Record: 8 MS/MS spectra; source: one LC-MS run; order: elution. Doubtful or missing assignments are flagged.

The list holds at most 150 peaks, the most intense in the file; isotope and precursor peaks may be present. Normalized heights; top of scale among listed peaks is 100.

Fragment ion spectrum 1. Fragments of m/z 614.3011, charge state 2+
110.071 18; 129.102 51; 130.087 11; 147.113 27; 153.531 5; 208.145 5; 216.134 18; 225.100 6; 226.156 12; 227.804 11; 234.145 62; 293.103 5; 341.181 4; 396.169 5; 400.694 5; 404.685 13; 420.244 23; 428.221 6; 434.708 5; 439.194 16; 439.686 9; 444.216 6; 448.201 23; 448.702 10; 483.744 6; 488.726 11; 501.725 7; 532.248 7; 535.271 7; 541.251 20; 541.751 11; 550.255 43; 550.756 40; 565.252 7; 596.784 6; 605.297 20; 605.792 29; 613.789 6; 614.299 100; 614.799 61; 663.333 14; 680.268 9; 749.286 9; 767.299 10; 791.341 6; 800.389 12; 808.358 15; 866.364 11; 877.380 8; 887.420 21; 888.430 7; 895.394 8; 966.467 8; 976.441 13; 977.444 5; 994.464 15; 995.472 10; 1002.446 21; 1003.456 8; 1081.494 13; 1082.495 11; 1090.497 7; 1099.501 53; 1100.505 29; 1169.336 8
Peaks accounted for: [(147.113, "y1"), (234.145, "y2"), (420.244, "y4"), (535.271, "y5"), (663.333, "y6"), (800.389, "y7"), (400.694, "y7++"), (887.420, "y8"), (444.216, "y8++"), (1002.446, "y9"), (501.725, "y9++"), (1099.501, "y10"), (550.255, "y10++"), (226.156, "b2"), (341.181, "b3"), (428.221, "b4"), (808.358, "b7"), (404.685, "b7++"), (895.394, "b8"), (448.201, "b8++"), (994.464, "b9"), (1081.494, "b10"), (541.251, "b10++"), (129.102, "y1-H2O"), (130.087, "y1-NH3"), (216.134, "y2-H2O"), (208.145, "b2-H2O"), (791.341, "b7-NH3"), (396.169, "b7-NH3++"), (877.380, "b8-H2O"), (439.194, "b8-H2O++"), (439.686, "b8-NH3++"), (976.441, "b9-H2O"), (488.726, "b9-H2O++"), (532.248, "b10-H2O++"), (966.467, "a9"), (605.297, "precursor-H2O++"), (605.792, "precursor-NH3++"), (614.299, "precursor++"), (225.100, "int SH"), (680.268, "int PDSHQD"), (110.071, "immonium H"), (448.702, "b8++ isotope"), (541.751, "b10++ isotope"), (550.756, "y10++ isotope"), (614.799, "precursor++ isotope"), (888.430, "y8 isotope"), (977.444, "b9-H2O isotope"), (995.472, "b9 isotope"), (1003.456, "y9 isotope"), (1082.495, "b10 isotope"), (1100.505, "y10 isotope")]
Proposed sequence: KPDSHQDSVSK, 0.99
Mods: none
Species: Mus musculus

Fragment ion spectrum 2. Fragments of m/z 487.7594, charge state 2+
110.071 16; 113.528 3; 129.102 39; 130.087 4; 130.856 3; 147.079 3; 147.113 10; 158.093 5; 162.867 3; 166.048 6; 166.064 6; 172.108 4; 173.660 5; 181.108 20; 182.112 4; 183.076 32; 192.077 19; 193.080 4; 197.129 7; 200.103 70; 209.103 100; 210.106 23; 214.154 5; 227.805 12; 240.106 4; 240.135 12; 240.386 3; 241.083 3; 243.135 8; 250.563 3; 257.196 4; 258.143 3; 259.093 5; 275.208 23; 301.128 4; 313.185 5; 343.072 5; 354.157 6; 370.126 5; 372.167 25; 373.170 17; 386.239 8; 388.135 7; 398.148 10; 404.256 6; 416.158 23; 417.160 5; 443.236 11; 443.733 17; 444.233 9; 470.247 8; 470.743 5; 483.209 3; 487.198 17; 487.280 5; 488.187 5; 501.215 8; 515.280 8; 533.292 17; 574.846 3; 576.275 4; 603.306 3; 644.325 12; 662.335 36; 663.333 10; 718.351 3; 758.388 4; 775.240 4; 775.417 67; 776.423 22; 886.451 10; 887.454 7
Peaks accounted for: [(147.113, "y1"), (275.208, "y2"), (533.292, "y4"), (662.335, "y5"), (775.417, "y6"), (200.103, "b2"), (313.185, "b3"), (129.102, "y1-H2O"), (130.087, "y1-NH3"), (257.196, "y2-H2O"), (386.239, "y3-H2O"), (515.280, "y4-H2O"), (258.143, "y4-H2O++"), (644.325, "y5-H2O"), (758.388, "y6-NH3"), (886.451, "y7-NH3"), (443.236, "y7-H2O++"), (443.733, "y7-NH3++"), (183.076, "b2-NH3"), (172.108, "a2"), (241.083, "int EE-H2O"), (243.135, "int IE"), (259.093, "int EE"), (370.126, "int EEE-H2O"), (388.135, "int EEE"), (501.215, "int IEEE"), (444.233, "y7-NH3++ isotope"), (663.333, "y5 isotope"), (776.423, "y6 isotope"), (887.454, "y7-NH3 isotope")]
Proposed sequence: AQIEEEKK, 0.50; alternatively AQLEEEKK, 0.50
Leucine and isoleucine cannot be told apart here.

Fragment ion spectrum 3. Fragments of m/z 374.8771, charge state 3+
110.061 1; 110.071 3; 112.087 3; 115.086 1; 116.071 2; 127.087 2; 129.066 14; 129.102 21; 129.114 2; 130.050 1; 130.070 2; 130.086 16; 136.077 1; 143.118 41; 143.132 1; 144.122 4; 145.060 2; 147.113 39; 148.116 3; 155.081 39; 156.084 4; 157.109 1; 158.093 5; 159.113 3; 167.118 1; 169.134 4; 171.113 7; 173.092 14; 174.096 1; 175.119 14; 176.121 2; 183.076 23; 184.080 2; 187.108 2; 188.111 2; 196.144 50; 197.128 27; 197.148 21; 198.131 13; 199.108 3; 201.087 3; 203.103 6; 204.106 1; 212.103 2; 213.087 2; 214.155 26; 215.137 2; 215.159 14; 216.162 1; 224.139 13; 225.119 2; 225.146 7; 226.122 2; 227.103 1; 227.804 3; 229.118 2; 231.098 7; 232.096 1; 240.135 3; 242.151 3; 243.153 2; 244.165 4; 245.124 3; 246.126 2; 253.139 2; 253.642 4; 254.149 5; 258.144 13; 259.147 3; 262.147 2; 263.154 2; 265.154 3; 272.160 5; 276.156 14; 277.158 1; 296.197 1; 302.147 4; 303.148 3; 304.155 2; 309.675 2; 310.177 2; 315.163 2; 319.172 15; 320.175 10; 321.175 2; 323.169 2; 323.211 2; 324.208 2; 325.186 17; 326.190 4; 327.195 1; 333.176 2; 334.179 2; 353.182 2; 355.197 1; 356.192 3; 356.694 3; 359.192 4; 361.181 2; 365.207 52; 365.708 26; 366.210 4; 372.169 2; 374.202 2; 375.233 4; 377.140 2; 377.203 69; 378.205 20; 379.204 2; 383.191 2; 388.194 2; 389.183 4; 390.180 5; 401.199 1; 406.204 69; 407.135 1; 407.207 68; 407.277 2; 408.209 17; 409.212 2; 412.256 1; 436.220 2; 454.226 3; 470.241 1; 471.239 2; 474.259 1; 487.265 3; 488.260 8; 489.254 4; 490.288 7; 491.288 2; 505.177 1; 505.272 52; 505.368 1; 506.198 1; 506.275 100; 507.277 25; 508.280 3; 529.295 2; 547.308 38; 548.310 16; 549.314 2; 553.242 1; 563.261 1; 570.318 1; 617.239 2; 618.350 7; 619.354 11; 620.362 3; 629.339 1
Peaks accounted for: [(147.113, "y1"), (244.165, "y2"), (253.139, "y4++"), (618.350, "b5"), (129.102, "y1-H2O"), (130.086, "y1-NH3"), (487.265, "y4-H2O"), (136.077, "immonium Y"), (148.116, "y1 isotope")]
Proposed sequence: LLDYLNFPK, 0.90
Mods: none
Species: Mus musculus

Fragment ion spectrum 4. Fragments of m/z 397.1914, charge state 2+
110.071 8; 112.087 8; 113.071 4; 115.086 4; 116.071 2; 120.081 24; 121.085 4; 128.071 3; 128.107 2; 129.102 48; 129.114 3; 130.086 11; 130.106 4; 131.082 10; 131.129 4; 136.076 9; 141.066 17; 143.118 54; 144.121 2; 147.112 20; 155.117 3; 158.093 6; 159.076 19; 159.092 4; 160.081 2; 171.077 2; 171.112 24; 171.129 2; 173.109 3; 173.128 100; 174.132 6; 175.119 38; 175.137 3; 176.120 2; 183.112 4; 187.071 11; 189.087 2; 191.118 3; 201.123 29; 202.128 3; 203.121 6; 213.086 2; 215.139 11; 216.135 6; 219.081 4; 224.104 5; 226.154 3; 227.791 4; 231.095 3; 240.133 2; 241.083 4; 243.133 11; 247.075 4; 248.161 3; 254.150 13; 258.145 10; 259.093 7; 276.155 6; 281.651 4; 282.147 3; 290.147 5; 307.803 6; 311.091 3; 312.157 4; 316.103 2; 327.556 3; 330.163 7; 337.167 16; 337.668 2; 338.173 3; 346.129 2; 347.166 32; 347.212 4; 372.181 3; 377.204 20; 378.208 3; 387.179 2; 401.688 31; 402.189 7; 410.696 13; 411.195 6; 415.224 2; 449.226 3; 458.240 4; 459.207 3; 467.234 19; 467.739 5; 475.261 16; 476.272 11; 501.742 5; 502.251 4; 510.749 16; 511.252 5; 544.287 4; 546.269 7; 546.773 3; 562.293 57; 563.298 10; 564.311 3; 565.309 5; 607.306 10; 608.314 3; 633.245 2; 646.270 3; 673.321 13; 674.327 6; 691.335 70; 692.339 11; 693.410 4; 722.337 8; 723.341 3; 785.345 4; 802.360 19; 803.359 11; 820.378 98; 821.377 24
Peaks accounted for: [(147.112, "y1"), (276.155, "y2"), (377.204, "y3"), (476.272, "y4"), (607.306, "y5"), (722.337, "y6"), (187.071, "b2"), (129.102, "y1-H2O"), (130.086, "y1-NH3"), (258.145, "y2-H2O"), (159.076, "a2"), (130.106, "y1-H2O isotope"), (160.081, "a2 isotope"), (378.208, "y3 isotope"), (608.314, "y5 isotope"), (723.341, "y6 isotope")]
Proposed sequence: ADMVTEK, 0.90
Mods: none
Species: Mus musculus
Likely co-fragmented peptide: VASLEESKGDR [z=3] - b2 171.112, y1 175.119, y2 290.147, y3 347.166, y4 475.261, y5 562.293, y6 691.335, y7 820.378

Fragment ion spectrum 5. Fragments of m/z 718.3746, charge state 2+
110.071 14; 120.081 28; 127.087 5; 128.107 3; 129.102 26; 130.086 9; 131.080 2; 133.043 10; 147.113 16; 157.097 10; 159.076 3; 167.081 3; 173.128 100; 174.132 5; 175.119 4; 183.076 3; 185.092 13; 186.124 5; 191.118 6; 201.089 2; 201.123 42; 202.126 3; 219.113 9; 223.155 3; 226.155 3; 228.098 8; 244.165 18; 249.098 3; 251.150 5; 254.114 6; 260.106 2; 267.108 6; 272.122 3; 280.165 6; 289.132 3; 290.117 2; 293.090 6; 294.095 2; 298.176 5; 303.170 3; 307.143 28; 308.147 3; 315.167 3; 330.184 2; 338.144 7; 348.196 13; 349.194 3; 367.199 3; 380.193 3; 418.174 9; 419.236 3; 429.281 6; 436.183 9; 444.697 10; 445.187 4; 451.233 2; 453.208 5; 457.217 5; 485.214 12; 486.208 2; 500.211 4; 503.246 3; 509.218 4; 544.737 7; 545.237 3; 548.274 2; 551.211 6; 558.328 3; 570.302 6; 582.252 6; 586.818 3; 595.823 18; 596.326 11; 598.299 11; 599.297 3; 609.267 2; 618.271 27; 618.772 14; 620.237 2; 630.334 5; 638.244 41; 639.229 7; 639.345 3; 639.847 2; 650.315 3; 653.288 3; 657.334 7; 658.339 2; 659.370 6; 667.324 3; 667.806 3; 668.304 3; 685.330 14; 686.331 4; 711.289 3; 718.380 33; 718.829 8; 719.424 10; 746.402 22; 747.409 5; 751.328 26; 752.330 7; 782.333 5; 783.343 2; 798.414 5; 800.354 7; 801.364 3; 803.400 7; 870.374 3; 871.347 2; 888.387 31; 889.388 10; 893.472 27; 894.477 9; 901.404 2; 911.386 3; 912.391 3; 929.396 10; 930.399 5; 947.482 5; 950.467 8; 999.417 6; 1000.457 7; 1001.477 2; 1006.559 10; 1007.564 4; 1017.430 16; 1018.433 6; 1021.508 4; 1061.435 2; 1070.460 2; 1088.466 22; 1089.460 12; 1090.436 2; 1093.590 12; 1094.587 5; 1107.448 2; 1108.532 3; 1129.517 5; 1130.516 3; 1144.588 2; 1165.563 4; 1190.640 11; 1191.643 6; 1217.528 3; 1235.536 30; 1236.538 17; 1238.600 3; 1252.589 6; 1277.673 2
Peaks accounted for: [(147.113, "y1"), (244.165, "y2"), (429.281, "y4"), (558.328, "y5"), (659.370, "y6"), (746.402, "y7"), (893.472, "y8"), (1006.559, "y9"), (1093.590, "y10"), (1190.640, "y11"), (595.823, "y11++"), (1277.673, "y12"), (639.345, "y12++"), (159.076, "b2"), (129.102, "y1-H2O"), (130.086, "y1-NH3"), (226.155, "y2-H2O"), (586.818, "y11-H2O++"), (630.334, "y12-H2O++"), (228.098, "b3-H2O"), (131.080, "a2"), (254.114, "int SSP-H2O"), (272.122, "int SSP"), (280.165, "int PSL-H2O"), (298.176, "int PSL"), (315.167, "int EGK"), (120.081, "immonium F"), (596.326, "y11++ isotope"), (639.847, "y12++ isotope"), (747.409, "y7 isotope"), (894.477, "y8 isotope"), (1007.564, "y9 isotope"), (1094.587, "y10 isotope"), (1191.643, "y11 isotope")]
Proposed sequence: ASSPSLFSTEGKPK, 0.99
Mods: none
Species: Mus musculus

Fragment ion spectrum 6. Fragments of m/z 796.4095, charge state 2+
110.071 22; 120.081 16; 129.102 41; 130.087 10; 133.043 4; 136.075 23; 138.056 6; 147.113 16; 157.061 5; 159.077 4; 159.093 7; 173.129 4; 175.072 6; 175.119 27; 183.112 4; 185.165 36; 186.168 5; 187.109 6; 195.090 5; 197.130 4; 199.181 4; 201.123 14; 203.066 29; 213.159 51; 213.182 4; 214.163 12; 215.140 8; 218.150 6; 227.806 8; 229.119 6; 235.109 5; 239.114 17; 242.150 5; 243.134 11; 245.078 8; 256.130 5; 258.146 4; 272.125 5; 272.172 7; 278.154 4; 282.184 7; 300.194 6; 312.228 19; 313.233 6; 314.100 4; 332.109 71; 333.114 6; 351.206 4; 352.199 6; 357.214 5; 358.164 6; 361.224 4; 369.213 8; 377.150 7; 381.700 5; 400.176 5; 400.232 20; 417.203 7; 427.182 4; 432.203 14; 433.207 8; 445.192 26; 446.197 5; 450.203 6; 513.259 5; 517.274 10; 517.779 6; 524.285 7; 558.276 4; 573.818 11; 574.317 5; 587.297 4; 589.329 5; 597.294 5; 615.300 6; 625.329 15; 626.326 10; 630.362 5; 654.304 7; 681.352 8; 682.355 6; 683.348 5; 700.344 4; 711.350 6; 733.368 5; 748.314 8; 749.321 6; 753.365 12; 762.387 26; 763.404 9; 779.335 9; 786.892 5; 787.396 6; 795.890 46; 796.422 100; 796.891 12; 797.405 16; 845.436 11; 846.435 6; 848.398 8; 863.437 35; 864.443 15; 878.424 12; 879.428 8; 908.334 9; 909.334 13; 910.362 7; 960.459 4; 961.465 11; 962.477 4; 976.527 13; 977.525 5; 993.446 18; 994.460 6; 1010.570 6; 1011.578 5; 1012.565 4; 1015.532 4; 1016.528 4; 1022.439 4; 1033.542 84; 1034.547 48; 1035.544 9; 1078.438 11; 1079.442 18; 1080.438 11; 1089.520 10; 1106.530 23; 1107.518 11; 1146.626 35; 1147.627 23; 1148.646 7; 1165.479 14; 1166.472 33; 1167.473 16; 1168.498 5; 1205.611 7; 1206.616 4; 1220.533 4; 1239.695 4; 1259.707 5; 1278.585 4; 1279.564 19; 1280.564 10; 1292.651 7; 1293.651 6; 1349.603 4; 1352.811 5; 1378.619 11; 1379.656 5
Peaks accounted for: [(175.119, "y1"), (589.329, "y5"), (878.424, "y8"), (993.446, "y9"), (1106.530, "y10"), (1205.611, "y11"), (201.123, "b2"), (300.194, "b3"), (183.112, "b2-H2O"), (282.184, "b3-H2O"), (369.213, "b4-H2O"), (173.129, "a2"), (879.428, "y8 isotope"), (1206.616, "y11 isotope")]
Proposed sequence: LSVSVIDSSDEATIR, 0.90
Mods: none
Species: Mus musculus
Likely co-fragmented peptide: SDELLGLTHTYSVR [z=2] - b2 203.066, b3 332.109, b4 445.192, y4 524.285, b5 558.276, b6 615.300, y5 625.329, y6 762.387, y7 863.437, y8 976.527, y9 1033.542, y10 1146.626, y11 1259.707

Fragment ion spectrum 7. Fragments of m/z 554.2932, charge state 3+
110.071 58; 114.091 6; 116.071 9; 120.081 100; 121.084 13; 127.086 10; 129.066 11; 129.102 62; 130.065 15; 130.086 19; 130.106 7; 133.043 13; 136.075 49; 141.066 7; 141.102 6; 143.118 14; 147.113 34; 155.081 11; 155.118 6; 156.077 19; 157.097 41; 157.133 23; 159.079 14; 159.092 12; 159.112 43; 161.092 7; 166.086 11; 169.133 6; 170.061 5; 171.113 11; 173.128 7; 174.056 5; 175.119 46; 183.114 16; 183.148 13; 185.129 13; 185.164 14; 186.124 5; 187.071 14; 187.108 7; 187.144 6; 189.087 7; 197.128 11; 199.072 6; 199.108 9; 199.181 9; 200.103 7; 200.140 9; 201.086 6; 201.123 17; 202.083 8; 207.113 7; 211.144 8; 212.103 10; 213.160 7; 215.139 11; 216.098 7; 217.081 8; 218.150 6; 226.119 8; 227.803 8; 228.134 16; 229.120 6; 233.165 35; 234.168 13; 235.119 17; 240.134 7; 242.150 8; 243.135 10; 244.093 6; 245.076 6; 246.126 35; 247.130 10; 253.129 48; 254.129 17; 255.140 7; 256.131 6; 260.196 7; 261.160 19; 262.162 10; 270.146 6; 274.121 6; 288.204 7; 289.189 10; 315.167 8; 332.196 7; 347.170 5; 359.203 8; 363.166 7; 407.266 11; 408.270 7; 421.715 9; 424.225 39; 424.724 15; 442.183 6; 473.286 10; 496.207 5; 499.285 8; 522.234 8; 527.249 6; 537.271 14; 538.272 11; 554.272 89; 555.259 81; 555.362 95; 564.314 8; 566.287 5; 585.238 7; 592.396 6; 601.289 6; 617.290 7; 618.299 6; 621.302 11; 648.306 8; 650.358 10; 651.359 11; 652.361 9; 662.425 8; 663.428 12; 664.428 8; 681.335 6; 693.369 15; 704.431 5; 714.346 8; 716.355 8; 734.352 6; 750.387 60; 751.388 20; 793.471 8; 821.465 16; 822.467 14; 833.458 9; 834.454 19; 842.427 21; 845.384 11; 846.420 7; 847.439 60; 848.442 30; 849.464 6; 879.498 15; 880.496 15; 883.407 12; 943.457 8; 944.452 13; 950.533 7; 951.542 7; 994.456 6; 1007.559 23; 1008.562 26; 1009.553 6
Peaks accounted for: [(175.119, "y1"), (288.204, "y2"), (473.286, "y4"), (693.369, "y6"), (750.387, "y7"), (847.439, "y8"), (424.225, "y8++"), (185.129, "b2"), (499.285, "b5"), (157.133, "a2"), (136.075, "immonium Y"), (424.724, "y8++ isotope"), (751.388, "y7 isotope"), (848.442, "y8 isotope")]
Proposed sequence: ALSNLESVPGGYNALR, 0.99
Mods: none
Species: Mus musculus
Likely co-fragmented peptide: VGASEAALFLK [z=2] - y1 147.113, b2 157.097, b3 228.134, y2 260.196, b4 315.167, y3 407.266, y6 662.425

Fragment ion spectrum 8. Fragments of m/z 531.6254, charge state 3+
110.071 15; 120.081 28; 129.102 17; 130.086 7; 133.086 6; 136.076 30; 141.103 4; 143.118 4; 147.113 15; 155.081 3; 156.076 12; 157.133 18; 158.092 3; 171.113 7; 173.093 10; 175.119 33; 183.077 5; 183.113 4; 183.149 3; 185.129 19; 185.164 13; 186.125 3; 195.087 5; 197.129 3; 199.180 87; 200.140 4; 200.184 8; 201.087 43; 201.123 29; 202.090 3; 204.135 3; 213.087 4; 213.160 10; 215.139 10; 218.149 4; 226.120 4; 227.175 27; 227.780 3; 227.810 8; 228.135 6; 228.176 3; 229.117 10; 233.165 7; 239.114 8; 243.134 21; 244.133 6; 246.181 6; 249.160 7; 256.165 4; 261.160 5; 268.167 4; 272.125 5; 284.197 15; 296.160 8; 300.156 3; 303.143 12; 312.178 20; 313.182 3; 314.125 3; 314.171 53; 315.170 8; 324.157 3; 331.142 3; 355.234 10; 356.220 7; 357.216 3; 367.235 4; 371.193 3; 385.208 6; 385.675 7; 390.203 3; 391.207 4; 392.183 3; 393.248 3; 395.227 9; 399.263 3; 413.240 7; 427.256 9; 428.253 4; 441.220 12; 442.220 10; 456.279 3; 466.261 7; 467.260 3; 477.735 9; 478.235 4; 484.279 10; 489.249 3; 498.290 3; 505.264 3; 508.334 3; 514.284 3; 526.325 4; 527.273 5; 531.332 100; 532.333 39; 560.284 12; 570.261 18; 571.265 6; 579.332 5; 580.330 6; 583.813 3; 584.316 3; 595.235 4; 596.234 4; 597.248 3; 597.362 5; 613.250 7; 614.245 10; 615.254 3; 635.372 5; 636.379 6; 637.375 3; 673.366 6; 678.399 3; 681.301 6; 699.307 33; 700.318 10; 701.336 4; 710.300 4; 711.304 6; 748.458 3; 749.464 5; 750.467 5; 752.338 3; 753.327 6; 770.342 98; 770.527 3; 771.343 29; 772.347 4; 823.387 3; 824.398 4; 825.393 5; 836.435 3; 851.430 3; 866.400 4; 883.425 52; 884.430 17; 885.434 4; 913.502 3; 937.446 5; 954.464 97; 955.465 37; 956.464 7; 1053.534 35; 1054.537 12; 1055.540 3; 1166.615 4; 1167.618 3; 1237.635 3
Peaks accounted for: [(175.119, "y1"), (312.178, "y2"), (441.220, "y3"), (570.261, "y4"), (699.307, "y5"), (770.342, "y6"), (385.675, "y6++"), (883.425, "y7"), (954.464, "y8"), (477.735, "y8++"), (1053.534, "y9"), (527.273, "y9++"), (1166.615, "y10"), (583.813, "y10++"), (227.175, "b2"), (356.220, "b3"), (427.256, "b4"), (158.092, "y1-NH3"), (681.301, "y5-H2O"), (752.338, "y6-H2O"), (866.400, "y7-NH3"), (937.446, "y8-NH3"), (199.180, "a2"), (399.263, "a4"), (143.118, "int VA-CO"), (157.133, "int AL-CO"), (171.113, "int VA"), (173.093, "int EA-CO"), (183.077, "int EA-H2O"), (185.129, "int AL"), (185.164, "int LV-CO"), (201.087, "int EA"), (213.160, "int LV"), (215.139, "int LE-CO"), (243.134, "int LE"), (256.165, "int AIA"), (284.197, "int ALV"), (296.160, "int LEA-H2O"), (314.171, "int LEA"), (355.234, "int ALVA"), (385.208, "int AIAE"), (413.240, "int EALV"), (110.071, "immonium H"), (200.184, "a2 isotope"), (202.090, "int EA isotope"), (313.182, "y2 isotope"), (478.235, "y8++ isotope"), (571.265, "y4 isotope"), (584.316, "y10++ isotope"), (771.343, "y6 isotope"), (772.347, "y6 2nd isotope"), (884.430, "y7 isotope"), (885.434, "y7 2nd isotope"), (955.465, "y8 isotope"), (956.464, "y8 2nd isotope"), (1054.537, "y9 isotope"), (1055.540, "y9 2nd isotope"), (1167.618, "y10 isotope")]
Proposed sequence: LLEALVAIAEEEHR, 0.99
Mods: none
Species: Mus musculus

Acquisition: The sample originates from Mus musculus. FASP digestion (TCEP reduction, iodoacetamide alkylation, trypsin/LysC), C18 StageTip desalting; nanoLC on 50 cm C18 column, 150 min gradient, Orbitrap Exploris 480, data-dependent HCD acquisition, label-free quantification. The digest was prepared with trypsin. The measurements used Orbitrap Exploris 480 as the mass spectrometer and HCD for fragmentation.